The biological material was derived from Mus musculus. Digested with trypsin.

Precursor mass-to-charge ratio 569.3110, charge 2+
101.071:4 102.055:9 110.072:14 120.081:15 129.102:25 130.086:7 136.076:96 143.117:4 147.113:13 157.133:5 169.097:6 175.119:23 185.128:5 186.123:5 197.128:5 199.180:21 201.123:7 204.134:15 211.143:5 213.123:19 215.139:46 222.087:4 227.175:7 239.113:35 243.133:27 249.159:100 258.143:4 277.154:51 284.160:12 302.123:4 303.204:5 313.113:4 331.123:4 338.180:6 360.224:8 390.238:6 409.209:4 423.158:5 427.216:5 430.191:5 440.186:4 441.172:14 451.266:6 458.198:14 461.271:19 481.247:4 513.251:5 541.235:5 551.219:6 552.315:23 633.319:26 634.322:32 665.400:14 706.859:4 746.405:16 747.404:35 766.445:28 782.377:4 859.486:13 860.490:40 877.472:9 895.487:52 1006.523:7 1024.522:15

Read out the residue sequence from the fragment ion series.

Charge 2+ and m/z 569.3110 put the neutral mass of the precursor at 1136.607 Da.

y ladder from the C-terminus, baseline water + proton = 19.018:
y1 175.119: +156.101 = R
y2 338.180: +163.061 = Y
y3 451.266: +113.086 = L/I
y4 552.315: +101.049 = T
y5 665.400: +113.085 = L/I
y6 766.445: +101.045 = T
y7 895.487: +129.042 = E
y8 1024.522: +129.035 = E
Gap between the last y ion and the whole peptide (MH+): 113.09 = L/I

With a calculated mass of 1136.608 Da, LEETLTLYR is the matched peptide. The masses do not tell L from I, so that choice is not read from the ladders.

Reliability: confident, 99%
Ions assigned:
* 102.055 = E immonium
* 136.076 = Y immonium
* 175.119 = y1
* 215.139 = a2
* 243.133 = b2
* 338.180 = y2
* 451.266 = y3
* 552.315 = y4
* 665.400 = y5
* 766.445 = y6
* 877.472 = y7-H2O
* 895.487 = y7
* 1006.523 = y8-H2O
* 1024.522 = y8